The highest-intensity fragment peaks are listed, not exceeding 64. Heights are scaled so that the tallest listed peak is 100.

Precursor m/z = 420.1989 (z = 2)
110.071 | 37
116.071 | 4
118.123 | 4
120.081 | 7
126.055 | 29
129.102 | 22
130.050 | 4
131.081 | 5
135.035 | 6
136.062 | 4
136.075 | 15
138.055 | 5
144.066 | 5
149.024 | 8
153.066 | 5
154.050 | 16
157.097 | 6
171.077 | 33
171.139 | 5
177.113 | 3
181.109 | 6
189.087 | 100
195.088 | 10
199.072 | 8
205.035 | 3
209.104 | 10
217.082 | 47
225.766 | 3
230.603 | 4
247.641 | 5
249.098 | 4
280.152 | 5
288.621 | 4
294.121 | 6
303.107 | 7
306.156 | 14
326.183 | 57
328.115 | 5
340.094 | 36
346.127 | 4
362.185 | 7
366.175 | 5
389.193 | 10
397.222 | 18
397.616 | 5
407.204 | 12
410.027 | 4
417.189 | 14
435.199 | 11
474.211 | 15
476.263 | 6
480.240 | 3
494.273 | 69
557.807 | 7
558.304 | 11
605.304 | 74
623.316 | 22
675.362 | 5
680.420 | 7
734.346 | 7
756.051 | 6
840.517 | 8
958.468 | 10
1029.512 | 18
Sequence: SEEPAHGL, 0.95
Chemical formula: C35H54N10O14
Explained intensity: 55%
Backbone bonds with an ion: 4 of 7
Observed mass: 838.383 Da
Order taken from the database: S1-E2, H6-L8
Ions assigned:
110.071 | 37 imm H
116.071 | 4 unknown
118.123 | 4 unknown
120.081 | 7 unknown
126.055 | 29 unknown
129.102 | 22 unknown
130.050 | 4 unknown
131.081 | 5 unknown
135.035 | 6 unknown
136.062 | 4 unknown
136.075 | 15 unknown
138.055 | 5 unknown
144.066 | 5 unknown
149.024 | 8 unknown
153.066 | 5 unknown
154.050 | 16 unknown
157.097 | 6 unknown
171.077 | 33 unknown
171.139 | 5 unknown
177.113 | 3 unknown
181.109 | 6 internal AH-CO
189.087 | 100 a2
195.088 | 10 internal HG
199.072 | 8 b2-H2O
205.035 | 3 unknown
209.104 | 10 internal AH
217.082 | 47 b2
225.766 | 3 unknown
230.603 | 4 unknown
247.641 | 5 y5(2+)
249.098 | 4 unknown
280.152 | 5 unknown
288.621 | 4 unknown
294.121 | 6 unknown
303.107 | 7 unknown
306.156 | 14 internal PAH
326.183 | 57 y3
328.115 | 5 b3-H2O
340.094 | 36 unknown
346.127 | 4 b3
362.185 | 7 unknown
366.175 | 5 unknown
389.193 | 10 unknown
397.222 | 18 y4
397.616 | 5 unknown
407.204 | 12 unknown
410.027 | 4 unknown
417.189 | 14 unknown
435.199 | 11 internal EPAH
474.211 | 15 unknown
476.263 | 6 unknown
480.240 | 3 unknown
494.273 | 69 y5
557.807 | 7 unknown
558.304 | 11 unknown
605.304 | 74 y6-H2O
623.316 | 22 y6
675.362 | 5 unknown
680.420 | 7 unknown
734.346 | 7 y7-H2O
756.051 | 6 unknown
840.517 | 8 unknown
958.468 | 10 unknown
1029.512 | 18 unknown

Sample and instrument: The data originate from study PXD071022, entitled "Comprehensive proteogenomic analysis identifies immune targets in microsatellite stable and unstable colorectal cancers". The sample comes from Homo sapiens. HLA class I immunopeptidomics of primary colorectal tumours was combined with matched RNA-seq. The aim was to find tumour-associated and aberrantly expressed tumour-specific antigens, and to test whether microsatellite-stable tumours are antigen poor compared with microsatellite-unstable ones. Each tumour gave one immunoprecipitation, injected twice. Sample conditions: material: primary tumor tissue (large intestine); clinical group: colorectal adenocarcinoma; extract: HLA class I peptides (W6/32 immunoprecipitation). Enzyme: none (no digestion step). Data were collected on Orbitrap Ascend.